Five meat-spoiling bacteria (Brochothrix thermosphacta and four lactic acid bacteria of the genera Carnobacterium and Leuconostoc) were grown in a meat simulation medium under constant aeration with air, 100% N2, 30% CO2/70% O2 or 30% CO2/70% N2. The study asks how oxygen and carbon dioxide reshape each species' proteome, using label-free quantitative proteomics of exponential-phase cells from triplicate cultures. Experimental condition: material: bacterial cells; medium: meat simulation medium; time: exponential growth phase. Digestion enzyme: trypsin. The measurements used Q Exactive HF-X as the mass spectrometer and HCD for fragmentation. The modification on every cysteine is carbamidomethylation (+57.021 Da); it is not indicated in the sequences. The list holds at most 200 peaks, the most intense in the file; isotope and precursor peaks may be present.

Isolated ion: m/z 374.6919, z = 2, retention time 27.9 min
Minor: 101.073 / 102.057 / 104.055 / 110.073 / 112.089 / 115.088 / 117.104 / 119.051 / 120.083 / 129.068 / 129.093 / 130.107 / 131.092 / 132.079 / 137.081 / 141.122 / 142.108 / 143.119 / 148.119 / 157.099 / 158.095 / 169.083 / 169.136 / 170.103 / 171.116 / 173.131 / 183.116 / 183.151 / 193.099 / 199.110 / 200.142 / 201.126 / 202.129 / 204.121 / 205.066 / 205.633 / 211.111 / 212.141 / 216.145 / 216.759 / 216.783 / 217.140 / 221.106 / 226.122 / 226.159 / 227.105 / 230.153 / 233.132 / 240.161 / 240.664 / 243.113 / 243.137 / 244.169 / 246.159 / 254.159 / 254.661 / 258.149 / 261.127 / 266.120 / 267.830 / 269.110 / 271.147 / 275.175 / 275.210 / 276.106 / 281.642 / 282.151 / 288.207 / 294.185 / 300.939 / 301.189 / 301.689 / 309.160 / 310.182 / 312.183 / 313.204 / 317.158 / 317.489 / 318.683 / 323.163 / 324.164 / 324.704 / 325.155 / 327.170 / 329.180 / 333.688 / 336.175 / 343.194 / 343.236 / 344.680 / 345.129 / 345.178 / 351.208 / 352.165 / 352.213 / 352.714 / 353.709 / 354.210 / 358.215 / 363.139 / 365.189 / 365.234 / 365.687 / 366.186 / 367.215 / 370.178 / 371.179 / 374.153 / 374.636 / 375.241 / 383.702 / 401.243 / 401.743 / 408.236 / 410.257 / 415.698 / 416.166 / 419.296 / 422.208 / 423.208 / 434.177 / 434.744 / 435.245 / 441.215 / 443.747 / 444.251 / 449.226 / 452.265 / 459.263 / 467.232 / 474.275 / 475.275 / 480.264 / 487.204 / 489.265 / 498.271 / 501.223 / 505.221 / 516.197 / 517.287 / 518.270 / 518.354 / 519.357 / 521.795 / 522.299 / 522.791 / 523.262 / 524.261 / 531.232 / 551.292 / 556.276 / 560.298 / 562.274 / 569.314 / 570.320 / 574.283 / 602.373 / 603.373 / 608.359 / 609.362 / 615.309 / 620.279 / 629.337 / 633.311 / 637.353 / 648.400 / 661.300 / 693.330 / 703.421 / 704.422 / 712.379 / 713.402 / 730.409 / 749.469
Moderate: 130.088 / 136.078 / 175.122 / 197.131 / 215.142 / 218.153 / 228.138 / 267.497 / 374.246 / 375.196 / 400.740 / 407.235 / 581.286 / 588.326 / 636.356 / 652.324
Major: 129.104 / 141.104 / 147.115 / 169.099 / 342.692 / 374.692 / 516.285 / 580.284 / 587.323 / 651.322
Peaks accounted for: 147.12 is y1 +K; 218.15 is y2 +A; 365.19 is y3 +M(ox); 422.21 is y4 +G; 523.26 is y5 +T; 580.28 is y6 +G; 651.32 is y7 +A; 169.10 is b2 +PA; 226.12 is b3 +G; 327.17 is b4 +T; 531.23 is b6 +GM(ox); 129.10 is y1-H2O; 130.09 is y1-NH3; 200.14 is y2-H2O; 201.13 is y2-NH3; 301.19 is y3-CH4SO; 358.22 is y4-CH4SO; 459.26 is y5-CH4SO; 516.29 is y6-CH4SO; 562.27 is y6-H2O; 281.64 is y6-H2O^2; 587.32 is y7-CH4SO; 633.31 is y7-H2O; 317.16 is y7-H2O^2; 309.16 is b4-H2O; 467.23 is b6-CH4SO; 141.10 is a2; 342.69 is prec-CH4SO^2; 365.69 is prec-H2O^2; 374.69 is prec^2; 101.07 is internal AG-CO; 129.07 is internal AG; 205.07 is internal GM(ox); 276.11 is internal GM(ox)A; 363.14 is internal GTGM(ox); 104.06 is Imm-M; 130.11 is y1-H2O 13C; 131.09 is y1-NH3 13C; 142.11 is a2 13C; 148.12 is y1 13C; 170.10 is b2 13C; 343.19 is prec-CH4SO^2 13C; 366.19 is prec-H2O^2 13C; 375.20 is prec^2 13C; 423.21 is y4 13C; 517.29 is y6-CH4SO 13C; 524.26 is y5 13C; 581.29 is y6 13C; 588.33 is y7-CH4SO 13C; 652.32 is y7 13C
Possible identities: {"PAGTGM(ox)AK": 0.99}
PTMs: oxidation on M6
Calculated monoisotopic mass: 747.3585 Da
Matched intensity: 60%
Peptide ends: one end was not made by the enzyme
Residues whose order the peaks leave open: none